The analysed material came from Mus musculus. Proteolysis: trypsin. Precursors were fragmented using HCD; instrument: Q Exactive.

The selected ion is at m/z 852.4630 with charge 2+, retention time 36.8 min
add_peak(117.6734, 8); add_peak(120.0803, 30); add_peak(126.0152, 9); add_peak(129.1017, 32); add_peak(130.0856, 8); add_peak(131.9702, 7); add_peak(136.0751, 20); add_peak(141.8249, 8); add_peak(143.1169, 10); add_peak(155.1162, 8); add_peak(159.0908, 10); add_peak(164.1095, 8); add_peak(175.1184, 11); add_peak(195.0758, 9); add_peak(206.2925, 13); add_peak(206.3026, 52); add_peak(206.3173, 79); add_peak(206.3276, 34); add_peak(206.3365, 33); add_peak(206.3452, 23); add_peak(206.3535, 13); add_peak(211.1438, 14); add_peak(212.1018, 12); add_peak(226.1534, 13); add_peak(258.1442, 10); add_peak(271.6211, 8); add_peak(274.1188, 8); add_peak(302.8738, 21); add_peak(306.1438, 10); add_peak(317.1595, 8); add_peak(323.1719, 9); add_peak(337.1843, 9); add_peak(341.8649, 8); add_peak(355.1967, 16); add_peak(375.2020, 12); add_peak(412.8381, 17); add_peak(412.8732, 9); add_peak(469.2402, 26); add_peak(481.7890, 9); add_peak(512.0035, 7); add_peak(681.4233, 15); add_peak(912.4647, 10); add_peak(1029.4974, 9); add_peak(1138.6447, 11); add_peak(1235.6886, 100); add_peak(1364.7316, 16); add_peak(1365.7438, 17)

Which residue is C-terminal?
Arginine (R)

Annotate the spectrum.
- 175.1184: y1 +R
- 912.4647: y7
- 1138.6447: y9 +LI
- 1364.7316: y11 +EP
- 212.1018: b2 +NP
- 469.2402: b4 +KE
- 1235.6886: b11
- 195.0758: b2-NH3
- 323.1719: b3-NH3
- 258.1442: int(ISG)
- 337.1843: int(PKE-H2O)
- 355.1967: int(PKE)
- 120.0803: immonium F
- 159.0908: immonium W
- 1365.7438: y11 13C

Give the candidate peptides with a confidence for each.
NPKEPLISGWLFFR, probability 0.99

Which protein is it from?
Sarcoplasmic/endoplasmic reticulum calcium ATPase 2 (Atp2a2, O55143), residues 822 to 835.

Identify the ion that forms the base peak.
At m/z 1235.6886: b11, corresponding to the first 11 residues (NPKEPLISGWL), charge 1+.